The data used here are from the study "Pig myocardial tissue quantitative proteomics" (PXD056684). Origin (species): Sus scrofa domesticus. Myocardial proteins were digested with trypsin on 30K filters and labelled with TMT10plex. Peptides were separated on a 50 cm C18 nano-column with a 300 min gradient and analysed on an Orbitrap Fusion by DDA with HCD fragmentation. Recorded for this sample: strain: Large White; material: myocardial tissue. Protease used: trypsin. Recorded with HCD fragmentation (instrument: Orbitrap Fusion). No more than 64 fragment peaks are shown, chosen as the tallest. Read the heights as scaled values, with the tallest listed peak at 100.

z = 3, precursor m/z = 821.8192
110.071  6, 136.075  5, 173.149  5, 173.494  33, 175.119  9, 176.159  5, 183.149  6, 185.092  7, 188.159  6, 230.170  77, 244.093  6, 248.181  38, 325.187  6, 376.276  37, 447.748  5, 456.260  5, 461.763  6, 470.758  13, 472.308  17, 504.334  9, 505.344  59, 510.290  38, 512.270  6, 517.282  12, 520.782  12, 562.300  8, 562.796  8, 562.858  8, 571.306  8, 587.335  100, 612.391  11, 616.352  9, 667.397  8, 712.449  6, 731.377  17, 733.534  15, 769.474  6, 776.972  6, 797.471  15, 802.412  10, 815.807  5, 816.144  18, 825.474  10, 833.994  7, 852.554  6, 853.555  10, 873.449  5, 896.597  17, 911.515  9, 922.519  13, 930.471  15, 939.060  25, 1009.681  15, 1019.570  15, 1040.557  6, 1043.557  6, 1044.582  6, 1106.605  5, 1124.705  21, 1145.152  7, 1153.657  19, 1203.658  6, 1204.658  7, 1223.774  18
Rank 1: NK(tmt)DPLNETVVDLYK(tmt)K(tmt)
Estimated confidence: high
Chemical formula: C103[13C]12H190N23[15N]3O32
Peak labels: b3 = 587.34; cleaved tag = 230.17; y4++ = 505.34; y1 = 376.28; y12++ = 939.06; y5 = 1124.71; precursor-NH3+++ = 816.14; y6 = 1223.77; y3 = 896.60; b2 = 472.31; y2 = 733.53; b5 = 797.47; y4 = 1009.68; b7++ = 520.78; y6++ = 612.39; y10-NH3++ = 825.47; b6 = 911.52; b8-NH3++ = 562.80; y5++ = 562.86; b8-H2O++ = 562.30; b8++ = 571.31; y10++ = 833.99; b7-NH3++ = 512.27; a5 = 769.47; internal-NE = 244.09; y8++ = 712.45; b14++ = 1044.58; internal-PLN = 325.19; b7 = 1040.56; y9++ = 776.97; b6++ = 456.26; b6-NH3++ = 447.75; Y immonium = 136.08